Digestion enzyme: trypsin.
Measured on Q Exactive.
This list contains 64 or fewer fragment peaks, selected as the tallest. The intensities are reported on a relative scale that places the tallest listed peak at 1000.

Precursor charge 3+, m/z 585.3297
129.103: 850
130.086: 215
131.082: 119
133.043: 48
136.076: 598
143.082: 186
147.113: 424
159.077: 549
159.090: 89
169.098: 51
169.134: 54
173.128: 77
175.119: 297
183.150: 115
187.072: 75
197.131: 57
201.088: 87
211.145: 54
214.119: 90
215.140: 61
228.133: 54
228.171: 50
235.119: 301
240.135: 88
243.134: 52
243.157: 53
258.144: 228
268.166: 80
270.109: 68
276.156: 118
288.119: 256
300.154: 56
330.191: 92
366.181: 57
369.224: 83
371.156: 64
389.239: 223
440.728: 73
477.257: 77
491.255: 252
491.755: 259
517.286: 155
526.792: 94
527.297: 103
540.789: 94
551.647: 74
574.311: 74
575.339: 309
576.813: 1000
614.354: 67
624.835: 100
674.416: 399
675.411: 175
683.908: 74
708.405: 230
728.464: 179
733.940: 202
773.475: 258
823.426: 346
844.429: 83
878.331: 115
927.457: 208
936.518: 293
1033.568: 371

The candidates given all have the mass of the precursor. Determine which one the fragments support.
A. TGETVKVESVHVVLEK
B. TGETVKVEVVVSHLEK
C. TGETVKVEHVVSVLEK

Select C (TGETVKVEHVVSVLEK). b and y ions matched to peaks: 7 for A, 7 for B and 11 for C.

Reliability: 99%
Fragment assignments:
y1: 147.113
y2: 276.156
y3: 389.239
y5: 575.339
y6: 674.416
y7: 773.475
y13++: 733.940
y15+++: 551.647
b2: 159.077
b3: 288.119
b9++: 491.255
b10++: 540.789
y1-H2O: 129.103
y1-NH3: 130.086
y2-H2O: 258.144
b3-H2O: 270.109
b4-H2O: 371.156
b6-NH3++: 300.154
b12-H2O++: 624.835
a2: 131.082
b9++ 13C: 491.755